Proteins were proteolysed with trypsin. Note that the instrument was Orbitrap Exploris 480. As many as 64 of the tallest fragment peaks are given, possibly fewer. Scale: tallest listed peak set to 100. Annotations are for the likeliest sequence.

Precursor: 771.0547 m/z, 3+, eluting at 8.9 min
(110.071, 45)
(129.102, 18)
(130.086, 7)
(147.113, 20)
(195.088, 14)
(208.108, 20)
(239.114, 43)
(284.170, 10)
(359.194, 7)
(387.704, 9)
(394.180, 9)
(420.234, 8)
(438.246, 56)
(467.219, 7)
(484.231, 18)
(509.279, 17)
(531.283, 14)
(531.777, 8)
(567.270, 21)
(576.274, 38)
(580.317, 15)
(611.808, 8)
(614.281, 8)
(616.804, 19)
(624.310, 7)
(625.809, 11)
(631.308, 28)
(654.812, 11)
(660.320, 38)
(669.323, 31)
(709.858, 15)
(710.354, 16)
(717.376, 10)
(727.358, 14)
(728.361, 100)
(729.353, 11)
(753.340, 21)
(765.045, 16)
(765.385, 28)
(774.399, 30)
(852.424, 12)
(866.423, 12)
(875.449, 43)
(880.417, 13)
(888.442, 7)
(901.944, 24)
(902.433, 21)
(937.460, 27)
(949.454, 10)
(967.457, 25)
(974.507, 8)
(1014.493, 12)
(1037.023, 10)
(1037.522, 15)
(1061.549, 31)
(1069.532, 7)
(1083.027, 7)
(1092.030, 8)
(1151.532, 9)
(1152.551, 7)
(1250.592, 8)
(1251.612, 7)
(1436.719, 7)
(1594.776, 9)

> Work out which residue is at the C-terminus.
K = lysine.

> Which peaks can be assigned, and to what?
147.113 is y1, 284.170 is y2, 438.246 is y4, 509.279 is y5, 580.317 is y6, 717.376 is y7, 359.194 is y7++, 774.399 is y8, 387.704 is y8++, 875.449 is y9, 974.507 is y10, 1061.549 is y11, 531.283 is y11++, 1037.023 is y20++, 239.114 is b2, 467.219 is b4, 880.417 is b7, 967.457 is b8, 484.231 is b8++, 1151.532 is b10, 576.274 is b10++, 1250.592 is b11, 625.809 is b11++, 669.323 is b12++, 1436.719 is b13, 1594.776 is b15, 866.423 is b16++, 901.944 is b17++, 937.460 is b18++, 1014.493 is b20++, 1083.027 is b21++, 129.102 is y1-H2O, 130.086 is y1-NH3, 420.234 is y4-H2O, 949.454 is b8-H2O, 567.270 is b10-H2O++, 616.804 is b11-H2O++, 660.320 is b12-H2O++, 709.858 is b13-H2O++, 710.354 is b13-NH3++, 852.424 is a7, 765.045 is precursor-H2O+++, 765.385 is precursor-NH3+++, 195.088 is int(GH), 110.071 is imm H, 1037.522 is y20++ isotope

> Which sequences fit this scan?
THLDRQESPSVSVTGHAAPGHK
P(correct): 99%

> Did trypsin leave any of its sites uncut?
1, after R5.

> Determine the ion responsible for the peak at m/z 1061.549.
You are looking at y11 at m/z 1061.549, which corresponds to the last 11 residues (SVTGHAAPGHK), charge 1+.